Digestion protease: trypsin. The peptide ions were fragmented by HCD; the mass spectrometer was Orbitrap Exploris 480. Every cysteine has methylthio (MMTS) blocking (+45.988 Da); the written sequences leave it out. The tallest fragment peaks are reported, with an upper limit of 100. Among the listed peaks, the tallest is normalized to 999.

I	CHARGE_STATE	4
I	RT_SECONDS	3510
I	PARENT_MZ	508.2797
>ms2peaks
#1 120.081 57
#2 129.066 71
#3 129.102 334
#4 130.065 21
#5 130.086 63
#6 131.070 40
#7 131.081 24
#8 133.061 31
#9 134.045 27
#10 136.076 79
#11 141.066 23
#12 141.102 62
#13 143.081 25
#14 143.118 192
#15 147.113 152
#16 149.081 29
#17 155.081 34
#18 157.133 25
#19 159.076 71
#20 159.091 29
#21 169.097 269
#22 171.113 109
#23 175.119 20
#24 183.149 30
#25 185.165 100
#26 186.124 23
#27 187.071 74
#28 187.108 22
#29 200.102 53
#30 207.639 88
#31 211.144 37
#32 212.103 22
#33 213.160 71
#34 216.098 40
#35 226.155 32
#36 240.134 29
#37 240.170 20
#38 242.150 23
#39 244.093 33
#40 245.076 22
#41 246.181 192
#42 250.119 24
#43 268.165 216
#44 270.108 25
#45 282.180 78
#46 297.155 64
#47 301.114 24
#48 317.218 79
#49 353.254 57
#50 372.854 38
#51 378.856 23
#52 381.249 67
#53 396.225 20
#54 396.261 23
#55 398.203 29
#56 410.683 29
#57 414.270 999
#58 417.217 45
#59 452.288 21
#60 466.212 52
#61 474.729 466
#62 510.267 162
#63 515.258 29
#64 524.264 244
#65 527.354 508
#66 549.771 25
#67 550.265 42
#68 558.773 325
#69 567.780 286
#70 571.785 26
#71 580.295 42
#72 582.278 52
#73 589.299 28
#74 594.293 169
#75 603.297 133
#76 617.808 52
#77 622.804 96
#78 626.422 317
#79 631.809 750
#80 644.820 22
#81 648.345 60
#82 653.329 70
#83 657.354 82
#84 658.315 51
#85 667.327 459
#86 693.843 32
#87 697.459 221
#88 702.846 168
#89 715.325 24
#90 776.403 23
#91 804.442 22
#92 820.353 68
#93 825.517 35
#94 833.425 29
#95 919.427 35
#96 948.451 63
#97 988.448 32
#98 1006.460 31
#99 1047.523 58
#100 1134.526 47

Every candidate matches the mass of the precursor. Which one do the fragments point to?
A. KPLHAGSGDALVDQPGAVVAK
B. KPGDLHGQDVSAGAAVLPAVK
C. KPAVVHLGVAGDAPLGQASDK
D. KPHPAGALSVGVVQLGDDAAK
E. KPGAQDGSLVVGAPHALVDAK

B, sequence KPGDLHGQDVSAGAAVLPAVK.

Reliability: near certain
Peak identities:
  147.113 y_1
  246.181 y_2
  317.218 y_3
  414.270 y_4
  207.639 y_4^2
  527.354 y_5
  626.422 y_6
  697.459 y_7
  825.517 y_9
  226.155 b_2
  398.203 b_4
  648.345 b_6
  833.425 b_8
  417.217 b_8^2
  948.451 b_9
  474.729 b_9^2
  1047.523 b_10
  524.264 b_10^2
  567.780 b_11^2
  378.856 b_11^3
  603.297 b_12^2
  631.809 b_13^2
  667.327 b_14^2
  702.846 b_15^2
  129.102 y_1-18
  130.086 y_1-17
  396.261 y_4-18
  466.212 b_9-17^2
  515.258 b_10-18^2
  558.773 b_11-18^2
  594.293 b_12-18^2
  622.804 b_13-18^2
  693.843 b_15-18^2
  129.066 internal-AG
  131.081 internal-SA-28
  141.066 internal-SA-18
  141.102 internal-PA-28
  143.081 internal-AA
  143.118 internal-AV-28
  155.081 internal-PG
  159.076 internal-SA
  169.097 internal-PA
  171.113 internal-AV
  183.149 internal-LP-28
  185.165 internal-VL-28
  187.108 internal-VS
  200.102 internal-AGA
  211.144 internal-LP
  213.160 internal-VL
  216.098 internal-SAG
  242.150 internal-AAV
  244.093 internal-QD
  268.165 internal-PAV
  270.108 internal-PGD
  282.180 internal-LPA
  301.114 internal-GQD
  381.249 internal-AVLP